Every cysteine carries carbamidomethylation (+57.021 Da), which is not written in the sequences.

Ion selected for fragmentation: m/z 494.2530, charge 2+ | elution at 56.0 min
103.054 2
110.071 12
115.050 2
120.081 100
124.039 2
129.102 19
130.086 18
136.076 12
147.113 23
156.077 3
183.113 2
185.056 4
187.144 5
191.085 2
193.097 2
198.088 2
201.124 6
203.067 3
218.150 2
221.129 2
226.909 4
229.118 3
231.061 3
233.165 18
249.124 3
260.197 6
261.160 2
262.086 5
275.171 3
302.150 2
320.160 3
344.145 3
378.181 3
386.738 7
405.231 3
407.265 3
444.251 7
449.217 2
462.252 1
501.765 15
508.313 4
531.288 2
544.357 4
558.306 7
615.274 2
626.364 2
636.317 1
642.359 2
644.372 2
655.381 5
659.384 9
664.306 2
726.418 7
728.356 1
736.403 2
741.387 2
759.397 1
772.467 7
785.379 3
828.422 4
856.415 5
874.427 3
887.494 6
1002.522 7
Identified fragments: 147.113 y(1) | 260.197 y(2) | 407.265 y(3) | 508.313 y(4) | 655.381 y(5) | 726.418 y(6) | 115.050 b(2) | 262.086 b(3) | 129.102 y(1)-H2O | 130.086 y(1)-NH3 | 198.088 b(3)-CH4SO | 664.306 b(7)-CH4SO | 462.252 p-CH4SO^2+ | 221.129 int FT-CO | 233.165 int FL-CO | 249.124 int FT | 261.160 int FL | 302.150 int AFT-H2O | 320.160 int AFT | 120.081 immonium F
Leading candidate: GGM[Oxidation]AFTFLK (prob. 99%)
Calculated monoisotopic mass: 986.4895 Da
Share of listed intensity explained: 56%
Bond coverage: 7 of 8
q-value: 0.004
Cleavage: one end was not made by the enzyme

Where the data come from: Digestion of the proteins employed trypsin. Acquisition details: instrument Orbitrap Exploris 480, fragmentation HCD.